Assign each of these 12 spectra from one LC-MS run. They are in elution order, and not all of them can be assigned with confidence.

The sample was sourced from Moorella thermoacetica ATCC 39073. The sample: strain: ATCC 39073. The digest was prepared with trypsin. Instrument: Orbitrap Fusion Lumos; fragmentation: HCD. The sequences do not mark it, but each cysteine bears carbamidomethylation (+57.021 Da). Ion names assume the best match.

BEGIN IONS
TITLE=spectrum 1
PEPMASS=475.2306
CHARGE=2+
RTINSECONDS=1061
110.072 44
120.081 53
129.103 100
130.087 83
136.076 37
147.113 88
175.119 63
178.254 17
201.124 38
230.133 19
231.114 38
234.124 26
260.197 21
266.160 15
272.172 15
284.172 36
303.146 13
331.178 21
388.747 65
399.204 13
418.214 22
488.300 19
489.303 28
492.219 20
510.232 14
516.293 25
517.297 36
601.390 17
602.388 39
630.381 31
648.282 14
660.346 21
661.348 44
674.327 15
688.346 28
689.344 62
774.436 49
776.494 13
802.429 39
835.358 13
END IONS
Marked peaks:
110.072: imm. H
120.081: imm. F
129.103: y1-H2O
130.087: y1-NH3
147.113: y1
266.160: y2-H2O
284.172: y2
399.204: y3
510.232: y4-NH3
648.282: b5-H2O
674.327: y5
Best match: QFFQN[+0.9840]HK (99%)
Calculated mass: 948.4454 Da

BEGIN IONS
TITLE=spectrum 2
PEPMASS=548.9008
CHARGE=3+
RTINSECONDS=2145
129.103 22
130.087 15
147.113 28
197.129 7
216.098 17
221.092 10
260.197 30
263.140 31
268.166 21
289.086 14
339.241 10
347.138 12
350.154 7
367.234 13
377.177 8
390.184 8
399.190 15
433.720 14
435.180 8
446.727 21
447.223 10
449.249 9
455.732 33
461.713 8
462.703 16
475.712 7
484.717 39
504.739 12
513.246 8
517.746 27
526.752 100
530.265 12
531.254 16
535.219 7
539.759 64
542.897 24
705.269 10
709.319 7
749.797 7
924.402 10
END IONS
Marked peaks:
129.103: y1-H2O
130.087: y1-NH3
147.113: y1
542.897: prec-H2O+++
749.797: y14-NH3++
Best match: ESQLEAMQSQEAGAK with a calcium ion in place of two protons (+37.947 Da) (unlocalised) (40%) or something unlisted (60%)

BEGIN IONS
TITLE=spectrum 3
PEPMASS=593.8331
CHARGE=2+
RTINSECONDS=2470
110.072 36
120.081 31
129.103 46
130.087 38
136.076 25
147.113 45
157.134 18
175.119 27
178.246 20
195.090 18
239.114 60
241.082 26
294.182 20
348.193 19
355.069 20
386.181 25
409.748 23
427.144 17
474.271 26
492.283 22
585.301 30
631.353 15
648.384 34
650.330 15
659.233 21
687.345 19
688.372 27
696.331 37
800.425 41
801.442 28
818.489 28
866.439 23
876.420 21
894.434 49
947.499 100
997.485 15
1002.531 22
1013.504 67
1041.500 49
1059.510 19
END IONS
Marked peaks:
157.134: a2
175.119: y1
631.353: y6
688.372: y7
1002.531: y11
Best match: ALGSGLGQGIASR (70%) or something unlisted (30%)

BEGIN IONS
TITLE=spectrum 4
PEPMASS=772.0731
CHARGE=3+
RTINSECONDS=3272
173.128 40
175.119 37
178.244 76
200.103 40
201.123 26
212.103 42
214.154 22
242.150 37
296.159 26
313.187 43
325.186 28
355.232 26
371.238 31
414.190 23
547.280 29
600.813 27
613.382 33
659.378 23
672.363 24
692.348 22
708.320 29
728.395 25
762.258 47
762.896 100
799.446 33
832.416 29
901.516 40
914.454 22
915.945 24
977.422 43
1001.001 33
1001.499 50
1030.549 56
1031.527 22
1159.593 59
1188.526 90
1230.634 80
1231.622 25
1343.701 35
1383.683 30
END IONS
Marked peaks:
175.119: y1
325.186: b3
371.238: y3
613.382: y5
692.348: y13++
728.395: y6
799.446: y7
914.454: y8
1001.499: y9
1383.683: y13
Best match: LPNIPHASVPDGLSDADNKPVR as its M+2 isotope (90%)
Calculated mass: 2311.1921 Da

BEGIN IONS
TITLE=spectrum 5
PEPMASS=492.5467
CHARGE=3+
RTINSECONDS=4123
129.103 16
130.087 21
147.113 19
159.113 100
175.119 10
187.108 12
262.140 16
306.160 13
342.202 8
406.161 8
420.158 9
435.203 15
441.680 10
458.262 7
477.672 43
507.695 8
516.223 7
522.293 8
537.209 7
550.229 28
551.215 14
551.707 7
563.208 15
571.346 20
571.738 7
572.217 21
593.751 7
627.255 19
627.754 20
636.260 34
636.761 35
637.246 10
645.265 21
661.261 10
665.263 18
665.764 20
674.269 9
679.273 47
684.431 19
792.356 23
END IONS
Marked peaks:
129.103: y1-H2O
130.087: y1-NH3
147.113: y1
159.113: a2
187.108: b2
262.140: y2
516.223: y9++
522.293: y4
571.738: y10-H2O++
636.260: y11-H2O++
636.761: y11-H2O++ M+1
645.265: y11++
Best match: SVEEGLGEDFIDK with a calcium ion in place of two protons (+37.947 Da) (unlocalised) (40%) or something unlisted (60%)

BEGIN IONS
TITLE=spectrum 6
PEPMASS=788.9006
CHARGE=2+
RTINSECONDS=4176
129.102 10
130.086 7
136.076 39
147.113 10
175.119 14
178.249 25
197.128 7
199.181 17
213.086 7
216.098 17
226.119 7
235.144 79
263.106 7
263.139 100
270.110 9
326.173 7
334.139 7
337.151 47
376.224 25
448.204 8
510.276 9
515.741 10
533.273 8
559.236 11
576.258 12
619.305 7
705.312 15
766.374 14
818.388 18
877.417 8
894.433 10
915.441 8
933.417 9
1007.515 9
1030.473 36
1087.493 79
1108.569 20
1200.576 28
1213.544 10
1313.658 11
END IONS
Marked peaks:
129.102: y1-H2O
130.086: y1-NH3
136.076: imm. Y
147.113: y1
213.086: int(PD)
235.144: a2
263.139: b2
270.110: int(GPD)
326.173: int(PDL)
376.224: b3
448.204: y4
515.741: y9++
559.236: y5-NH3
576.258: y5
705.312: y6
818.388: y7
933.417: y8
1030.473: y9
1087.493: y10
1200.576: y11
1313.658: y12
Best match: YVIIGPDLEQEGDK as its M+1 isotope (99%)
Calculated mass: 1574.7828 Da

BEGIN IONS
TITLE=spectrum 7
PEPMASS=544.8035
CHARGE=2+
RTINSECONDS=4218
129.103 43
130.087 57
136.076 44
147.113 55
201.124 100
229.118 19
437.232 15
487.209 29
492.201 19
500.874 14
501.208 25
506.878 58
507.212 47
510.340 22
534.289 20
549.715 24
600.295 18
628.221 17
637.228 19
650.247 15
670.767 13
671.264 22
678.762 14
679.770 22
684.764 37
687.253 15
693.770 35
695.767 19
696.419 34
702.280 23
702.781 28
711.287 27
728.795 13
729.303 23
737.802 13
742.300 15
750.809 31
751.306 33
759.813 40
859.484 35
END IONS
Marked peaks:
129.103: y1-H2O
130.087: y1-NH3
136.076: imm. Y
147.113: y1
201.124: a2
229.118: b2
437.232: int(WHI)
487.209: int(YWH)
510.340: y4
600.295: int(LYWH)
696.419: y5
859.484: y6
Best match: DLYWHIIK as its M+1 isotope (98%)
Calculated mass: 1086.5862 Da

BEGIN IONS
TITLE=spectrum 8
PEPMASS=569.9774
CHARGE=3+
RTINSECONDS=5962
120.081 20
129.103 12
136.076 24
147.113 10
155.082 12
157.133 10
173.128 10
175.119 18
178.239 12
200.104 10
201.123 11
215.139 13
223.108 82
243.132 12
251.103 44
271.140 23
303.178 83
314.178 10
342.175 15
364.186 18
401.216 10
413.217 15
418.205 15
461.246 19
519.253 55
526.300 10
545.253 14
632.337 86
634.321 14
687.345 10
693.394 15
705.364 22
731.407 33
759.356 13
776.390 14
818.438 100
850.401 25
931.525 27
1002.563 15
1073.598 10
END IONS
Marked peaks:
136.076: imm. Y
173.128: int(IS-CO)
175.119: y1
200.104: int(AAG)
201.123: int(IS)
215.139: int(LT)
223.108: a2
251.103: b2
271.140: int(AAGA)
303.178: y2
364.186: b3
418.205: y3
519.253: y4
632.337: y5
634.321: b7
687.345: b8-H2O
705.364: b8
731.407: y6
776.390: b9
818.438: y7
931.525: y8
1002.563: y9
1073.598: y10
Best match: SYIAAGAAAISVLTDQR as its M+1 isotope (99%)
Calculated mass: 1705.8999 Da

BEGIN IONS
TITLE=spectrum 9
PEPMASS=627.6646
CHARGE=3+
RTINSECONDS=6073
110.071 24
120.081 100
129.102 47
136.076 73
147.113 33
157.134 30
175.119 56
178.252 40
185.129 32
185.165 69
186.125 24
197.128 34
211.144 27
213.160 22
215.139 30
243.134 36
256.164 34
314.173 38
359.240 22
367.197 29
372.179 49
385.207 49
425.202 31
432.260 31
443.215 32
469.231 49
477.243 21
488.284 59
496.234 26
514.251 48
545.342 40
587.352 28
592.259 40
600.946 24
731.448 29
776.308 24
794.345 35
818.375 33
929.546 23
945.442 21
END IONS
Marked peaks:
120.081: imm. F
136.076: imm. Y
175.119: y1
314.173: int(LEA)
372.179: int(ELE)
385.207: int(PTSV)
432.260: y4
443.215: int(ELEA)
469.231: int(PELE)
545.342: y5
731.448: y7
929.546: y9
Best match: TPELEAFYPTSVLVTGR as its M+1 isotope (80%) or something unlisted (20%)

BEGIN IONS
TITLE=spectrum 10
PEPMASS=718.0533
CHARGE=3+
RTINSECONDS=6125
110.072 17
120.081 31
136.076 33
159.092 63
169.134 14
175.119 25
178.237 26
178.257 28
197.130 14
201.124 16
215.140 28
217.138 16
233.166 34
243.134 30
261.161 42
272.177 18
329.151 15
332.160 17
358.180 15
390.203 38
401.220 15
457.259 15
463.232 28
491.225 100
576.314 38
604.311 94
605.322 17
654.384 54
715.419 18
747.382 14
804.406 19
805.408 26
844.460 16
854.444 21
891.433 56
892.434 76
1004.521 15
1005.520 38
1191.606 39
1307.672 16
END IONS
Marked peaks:
110.072: imm. H
175.119: y1
715.419: y7
747.382: b7-H2O
844.460: y8
1307.672: b12
Best match: HNLAETVLTTNLEAAVEVAR as its M+1 isotope (35%) or ALM[+15.9949]IPGFVGSNIEGVLHPER (15%) or something unlisted (50%)

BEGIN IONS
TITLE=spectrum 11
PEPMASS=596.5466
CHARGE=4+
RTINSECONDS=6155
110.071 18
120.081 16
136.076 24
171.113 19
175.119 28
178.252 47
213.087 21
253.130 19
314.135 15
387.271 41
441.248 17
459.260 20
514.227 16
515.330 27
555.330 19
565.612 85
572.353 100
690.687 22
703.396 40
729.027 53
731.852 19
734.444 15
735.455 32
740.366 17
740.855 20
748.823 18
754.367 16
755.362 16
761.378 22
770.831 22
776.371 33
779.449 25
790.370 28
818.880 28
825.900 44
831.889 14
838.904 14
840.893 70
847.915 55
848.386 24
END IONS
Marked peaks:
136.076: imm. Y
171.113: a2
175.119: y1
314.135: b3
387.271: y3
515.330: y4
555.330: y5-NH3
572.353: y5
703.396: y6
838.904: y16-H2O++
847.915: y16++
Best match: TPDLYVPGTQLVGTAEMGQLVR with a calcium ion in place of two protons (+37.947 Da) (unlocalised) (40%) or something unlisted (60%)

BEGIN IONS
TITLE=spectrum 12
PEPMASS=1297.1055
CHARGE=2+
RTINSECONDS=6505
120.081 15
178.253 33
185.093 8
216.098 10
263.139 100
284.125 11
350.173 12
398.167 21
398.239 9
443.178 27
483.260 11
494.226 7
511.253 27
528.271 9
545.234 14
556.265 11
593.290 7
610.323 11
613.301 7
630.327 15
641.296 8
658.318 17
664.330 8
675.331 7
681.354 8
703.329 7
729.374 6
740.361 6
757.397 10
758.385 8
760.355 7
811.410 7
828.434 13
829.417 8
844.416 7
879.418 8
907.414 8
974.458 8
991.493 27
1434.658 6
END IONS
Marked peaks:
120.081: imm. F
185.093: int(SP)
216.098: int(NT)
263.139: y2
284.125: int(PDA)
350.173: y3
398.167: int(PDAN)
398.239: int(ANIV)
443.178: int(PETD)
511.253: int(PDANI)
545.234: b5
556.265: int(PETDI)
610.323: int(PDANIV)
630.327: a6
641.296: b6-NH3
658.318: b6
703.329: int(PETDIF)
740.361: b7-NH3
757.397: b7
811.410: b8-NH3
828.434: b8
974.458: b9-NH3
991.493: b9
Best match: FPDANIVAYPETDIFGFMNTSPF (90%)
Calculated mass: 2592.1883 Da